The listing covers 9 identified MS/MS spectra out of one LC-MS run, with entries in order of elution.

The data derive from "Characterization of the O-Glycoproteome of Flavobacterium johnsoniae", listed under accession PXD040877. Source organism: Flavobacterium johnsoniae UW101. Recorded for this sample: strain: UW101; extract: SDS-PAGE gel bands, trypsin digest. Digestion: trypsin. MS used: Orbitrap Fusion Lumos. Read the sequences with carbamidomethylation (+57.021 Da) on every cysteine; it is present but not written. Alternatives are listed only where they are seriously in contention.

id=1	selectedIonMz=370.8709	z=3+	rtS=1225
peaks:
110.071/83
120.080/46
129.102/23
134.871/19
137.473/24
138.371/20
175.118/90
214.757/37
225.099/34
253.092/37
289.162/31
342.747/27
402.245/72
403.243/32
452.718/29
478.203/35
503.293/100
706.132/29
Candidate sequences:
1. KDHNLTLNR: 99%
Calculated mass: 1109.5942 Da | Mass error: -3.0 ppm | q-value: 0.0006 | Protein: Surface antigen (D15) (Fjoh_1900, A5FIP1) | Measured neutral mass: 1109.591 Da
Annotated peaks: 110.071 -> immonium H | 175.118 -> y1 | 225.099 -> DH-CO internal | 253.092 -> DH internal | 289.162 -> y2 | 402.245 -> y3 | 478.203 -> b4-NH3 | 503.293 -> y4

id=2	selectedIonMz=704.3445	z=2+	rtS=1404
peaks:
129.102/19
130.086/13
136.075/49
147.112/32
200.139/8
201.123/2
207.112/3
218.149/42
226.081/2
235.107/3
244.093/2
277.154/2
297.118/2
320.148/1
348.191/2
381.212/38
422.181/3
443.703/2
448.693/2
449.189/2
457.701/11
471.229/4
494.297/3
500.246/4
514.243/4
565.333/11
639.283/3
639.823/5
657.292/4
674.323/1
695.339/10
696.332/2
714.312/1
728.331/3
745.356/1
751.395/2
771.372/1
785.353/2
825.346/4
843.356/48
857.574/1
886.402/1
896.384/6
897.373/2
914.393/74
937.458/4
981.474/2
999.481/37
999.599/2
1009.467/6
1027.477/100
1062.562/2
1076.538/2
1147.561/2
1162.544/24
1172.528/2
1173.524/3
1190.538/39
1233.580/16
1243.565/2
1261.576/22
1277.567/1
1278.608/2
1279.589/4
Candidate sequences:
1. ENARGEADAIYAK: 99%
Calculated mass: 1406.6790 Da | Mass error: -3.2 ppm | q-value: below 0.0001 | Protein: Band 7 protein (Fjoh_0860, A5FLN0) | Measured neutral mass: 1406.674 Da
Annotated peaks: 129.102 -> y1-H2O | 130.086 -> y1-NH3 | 136.075 -> immonium Y | 147.112 -> y1 | 200.139 -> y2-H2O | 201.123 -> y2-NH3 | 207.112 -> YA-CO internal | 218.149 -> y2 | 226.081 -> b2-H2O | 235.107 -> YA internal | 244.093 -> b2 | 277.154 -> IY internal | 297.118 -> b3-H2O | 320.148 -> b6-H2O^2 | 348.191 -> AIY internal | 381.212 -> y3 | 422.181 -> b8^2 | 448.693 -> b9-H2O^2 | 449.189 -> b9-NH3^2 | 457.701 -> b9^2 | 471.229 -> b4 | 494.297 -> y4 | 514.243 -> b10^2 | 565.333 -> y5 | 639.283 -> b6-H2O | 639.823 -> y12^2 | 657.292 -> b6 | 695.339 -> precursor-H2O^2 | 728.331 -> b7 | 751.395 -> y7 | 825.346 -> b8-H2O | 843.356 -> b8 | 886.402 -> a9 | 896.384 -> b9-H2O | 897.373 -> b9-NH3 | 914.393 -> b9 | 937.458 -> y9 | 999.481 -> a10 | 1009.467 -> b10-H2O | 1027.477 -> b10 | 1076.538 -> y10-NH3 | 1147.561 -> y11-NH3 | 1162.544 -> a11 | 1172.528 -> b11-H2O | 1173.524 -> b11-H2O isotope | 1190.538 -> b11 | 1233.580 -> a12 | 1243.565 -> b12-H2O | 1261.576 -> b12

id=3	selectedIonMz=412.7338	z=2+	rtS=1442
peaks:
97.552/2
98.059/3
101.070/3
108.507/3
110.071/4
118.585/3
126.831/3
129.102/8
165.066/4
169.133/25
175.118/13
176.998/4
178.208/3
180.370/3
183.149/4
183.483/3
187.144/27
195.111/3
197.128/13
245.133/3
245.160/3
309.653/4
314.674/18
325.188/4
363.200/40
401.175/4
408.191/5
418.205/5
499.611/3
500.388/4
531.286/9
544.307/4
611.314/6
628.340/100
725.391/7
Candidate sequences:
1. VPPLNER: 99%
Calculated mass: 823.4552 Da | Mass error: -2.6 ppm | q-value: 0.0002 | Protein: Two component, sigma54 specific, transcriptional regulator, Fis family (Fjoh_5047, A5F9S0) | Measured neutral mass: 823.453 Da
Annotated peaks: 169.133 -> a2 | 175.118 -> y1 | 195.111 -> PP internal | 197.128 -> b2 | 314.674 -> y5^2 | 325.188 -> PLN internal | 363.200 -> y6^2 | 401.175 -> y3-NH3 | 418.205 -> y3 | 531.286 -> y4 | 611.314 -> y5-NH3 | 628.340 -> y5 | 725.391 -> y6

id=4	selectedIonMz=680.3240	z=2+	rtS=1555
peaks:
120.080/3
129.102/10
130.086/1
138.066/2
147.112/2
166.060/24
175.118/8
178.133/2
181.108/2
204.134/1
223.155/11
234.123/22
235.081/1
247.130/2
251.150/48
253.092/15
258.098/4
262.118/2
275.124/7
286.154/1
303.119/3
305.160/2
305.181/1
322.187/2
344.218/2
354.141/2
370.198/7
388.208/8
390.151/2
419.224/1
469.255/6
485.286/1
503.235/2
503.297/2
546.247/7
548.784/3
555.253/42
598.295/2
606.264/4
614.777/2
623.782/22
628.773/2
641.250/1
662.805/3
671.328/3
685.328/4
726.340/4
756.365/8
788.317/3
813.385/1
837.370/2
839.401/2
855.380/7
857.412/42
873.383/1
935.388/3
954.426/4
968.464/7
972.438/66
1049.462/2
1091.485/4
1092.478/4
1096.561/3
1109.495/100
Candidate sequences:
1. IHHDTASEFFR: 99%
Calculated mass: 1358.6367 Da | Mass error: -2.4 ppm | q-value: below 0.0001 | Protein: Methionine--tRNA ligase (metG, A5FLM7) | Measured neutral mass: 1358.633 Da
Annotated peaks: 120.080 -> immonium F | 175.118 -> y1 | 223.155 -> a2 | 247.130 -> HH-CO internal | 251.150 -> b2 | 253.092 -> HD internal | 275.124 -> HH internal | 305.160 -> y2-NH3 | 322.187 -> y2 | 354.141 -> HDT internal | 370.198 -> b3-H2O | 388.208 -> b3 | 390.151 -> HHD internal | 469.255 -> y3 | 503.235 -> b4 | 546.247 -> y9-H2O^2 | 555.253 -> y9^2 | 598.295 -> y4 | 614.777 -> y10-H2O^2 | 623.782 -> y10^2 | 685.328 -> y5 | 756.365 -> y6 | 839.401 -> y7-H2O | 857.412 -> y7 | 873.383 -> b8-H2O | 954.426 -> y8-H2O | 972.438 -> y8 | 1091.485 -> y9-H2O | 1092.478 -> y9-NH3 | 1109.495 -> y9

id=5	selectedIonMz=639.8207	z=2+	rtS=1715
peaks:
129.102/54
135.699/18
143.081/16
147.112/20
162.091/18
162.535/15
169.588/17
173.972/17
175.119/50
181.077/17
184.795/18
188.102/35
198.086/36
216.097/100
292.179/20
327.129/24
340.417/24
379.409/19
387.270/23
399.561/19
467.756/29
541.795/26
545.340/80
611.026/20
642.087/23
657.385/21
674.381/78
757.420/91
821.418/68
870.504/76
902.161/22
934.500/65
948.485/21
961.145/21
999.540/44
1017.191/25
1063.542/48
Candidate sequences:
1. NTEIM[Oxidation]EGTVIR: 99%
Calculated mass: 1277.6286 Da | Mass error: -1.3 ppm | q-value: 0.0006 | Protein: Nucleoside-diphosphate-sugar pyrophosphorylase/translation initiation factor 2B gamma/epsilon subunits-like protein (Fjoh_0108, A5FNS9) | Measured neutral mass: 1277.627 Da
Annotated peaks: 175.119 -> y1 | 188.102 -> a2 | 198.086 -> b2-H2O | 216.097 -> b2 | 327.129 -> b3-H2O | 387.270 -> y3 | 467.756 -> y8^2 | 545.340 -> y5 | 674.381 -> y6 | 757.420 -> y7-CH4SO | 821.418 -> y7 | 870.504 -> y8-CH4SO | 934.500 -> y8 | 999.540 -> y9-CH4SO | 1063.542 -> y9

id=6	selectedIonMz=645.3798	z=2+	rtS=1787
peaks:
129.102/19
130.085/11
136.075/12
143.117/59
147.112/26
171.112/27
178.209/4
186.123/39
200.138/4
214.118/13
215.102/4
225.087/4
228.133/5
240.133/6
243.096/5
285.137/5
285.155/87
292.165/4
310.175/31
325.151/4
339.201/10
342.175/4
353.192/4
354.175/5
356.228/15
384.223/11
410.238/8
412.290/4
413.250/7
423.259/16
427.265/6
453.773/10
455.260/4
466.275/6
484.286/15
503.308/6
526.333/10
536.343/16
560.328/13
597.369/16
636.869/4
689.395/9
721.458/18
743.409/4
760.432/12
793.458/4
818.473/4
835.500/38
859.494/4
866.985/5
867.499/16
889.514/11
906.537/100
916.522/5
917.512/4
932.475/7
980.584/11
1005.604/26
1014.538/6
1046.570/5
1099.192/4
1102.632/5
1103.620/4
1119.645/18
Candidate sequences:
1. GLNVANGKILYK: 99%
Calculated mass: 1288.7503 Da | Mass error: -4.1 ppm | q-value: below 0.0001 | Protein: Alanine dehydrogenase (Fjoh_0022, A5FP13) | Measured neutral mass: 1288.745 Da
Annotated peaks: 129.102 -> y1-H2O | 130.085 -> y1-NH3 | 136.075 -> immonium Y | 143.117 -> a2 | 147.112 -> y1 | 171.112 -> b2 | 186.123 -> GK internal | 200.138 -> LN-CO internal | 214.118 -> NV internal | 228.133 -> LN internal | 285.155 -> b3 | 292.165 -> y2-H2O | 310.175 -> y2 | 342.175 -> VANG internal | 356.228 -> a4 | 384.223 -> b4 | 412.290 -> GKIL internal | 413.250 -> NGKI internal | 423.259 -> y3 | 427.265 -> a5 | 453.773 -> y8^2 | 455.260 -> b5 | 503.308 -> y9^2 | 536.343 -> y4 | 560.328 -> y10^2 | 636.869 -> precursor-NH3^2 | 721.458 -> y6 | 818.473 -> y7-NH3 | 835.500 -> y7 | 867.499 -> b9 | 889.514 -> y8-NH3 | 906.537 -> y8 | 980.584 -> b10 | 1005.604 -> y9 | 1102.632 -> y10-NH3 | 1119.645 -> y10

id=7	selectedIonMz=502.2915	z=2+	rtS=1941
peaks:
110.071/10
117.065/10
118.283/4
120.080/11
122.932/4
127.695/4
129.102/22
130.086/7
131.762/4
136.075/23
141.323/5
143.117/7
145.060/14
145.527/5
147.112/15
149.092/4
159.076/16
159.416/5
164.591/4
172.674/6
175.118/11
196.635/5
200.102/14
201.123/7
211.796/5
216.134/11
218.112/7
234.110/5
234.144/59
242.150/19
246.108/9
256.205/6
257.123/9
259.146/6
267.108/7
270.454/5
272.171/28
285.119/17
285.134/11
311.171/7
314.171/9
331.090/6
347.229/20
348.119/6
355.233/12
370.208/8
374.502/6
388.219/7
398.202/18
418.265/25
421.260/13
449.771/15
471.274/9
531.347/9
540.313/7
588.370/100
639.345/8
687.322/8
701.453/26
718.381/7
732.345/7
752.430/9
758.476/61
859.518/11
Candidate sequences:
1. SGTGLGLAISK: 99%
Calculated mass: 1002.5710 Da | Mass error: -2.5 ppm | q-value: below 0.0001 | Protein: histidine kinase (Fjoh_1970, A5FIH1) | Measured neutral mass: 1002.568 Da
Annotated peaks: 117.065 -> a2 | 129.102 -> y1-H2O | 130.086 -> y1-NH3 | 145.060 -> b2 | 147.112 -> y1 | 159.076 -> GT internal | 201.123 -> IS internal | 216.134 -> y2-H2O | 218.112 -> a3 | 234.144 -> y2 | 242.150 -> GLA internal | 246.108 -> b3 | 285.119 -> b4-H2O | 347.229 -> y3 | 355.233 -> LGLA internal | 398.202 -> b5-H2O | 418.265 -> y4 | 421.260 -> y9-H2O^2 | 449.771 -> y10-H2O^2 | 531.347 -> y5 | 588.370 -> y6 | 639.345 -> b8-H2O | 701.453 -> y7 | 752.430 -> b9-H2O | 758.476 -> y8 | 859.518 -> y9

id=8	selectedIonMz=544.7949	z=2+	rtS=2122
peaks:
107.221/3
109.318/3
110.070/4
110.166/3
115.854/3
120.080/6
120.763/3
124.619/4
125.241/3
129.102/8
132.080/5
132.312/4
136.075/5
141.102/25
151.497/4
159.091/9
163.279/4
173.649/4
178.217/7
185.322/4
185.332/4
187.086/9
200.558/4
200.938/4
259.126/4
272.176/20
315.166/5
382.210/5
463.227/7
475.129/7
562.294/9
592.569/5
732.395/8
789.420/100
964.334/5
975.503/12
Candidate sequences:
1. LWGGLVNSSR: 99%
Calculated mass: 1087.5774 Da | Mass error: -2.0 ppm | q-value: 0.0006 | Protein: Bestrophin (Fjoh_2942, A5FFR1) | Measured neutral mass: 1087.575 Da
Annotated peaks: 159.091 -> immonium W | 272.176 -> a2 | 463.227 -> y4 | 562.294 -> y5 | 732.395 -> y7 | 789.420 -> y8 | 975.503 -> y9

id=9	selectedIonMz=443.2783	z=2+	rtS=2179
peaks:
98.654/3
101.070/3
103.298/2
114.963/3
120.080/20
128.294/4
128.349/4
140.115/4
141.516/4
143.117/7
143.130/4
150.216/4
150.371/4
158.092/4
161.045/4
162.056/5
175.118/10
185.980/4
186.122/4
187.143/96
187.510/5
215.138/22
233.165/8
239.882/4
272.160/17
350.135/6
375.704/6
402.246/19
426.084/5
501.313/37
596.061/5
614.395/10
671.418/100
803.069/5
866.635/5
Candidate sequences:
1. TLGIVGIGR: 99%
Calculated mass: 884.5444 Da | Mass error: -2.6 ppm | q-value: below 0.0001 | Protein: D-isomer specific 2-hydroxyacid dehydrogenase, NAD-binding (Fjoh_2461, A5FH27) | Measured neutral mass: 884.542 Da
Annotated peaks: 158.092 -> y1-NH3 | 175.118 -> y1 | 187.143 -> a2 | 215.138 -> b2 | 272.160 -> b3 | 402.246 -> y4 | 501.313 -> y5 | 614.395 -> y6 | 671.418 -> y7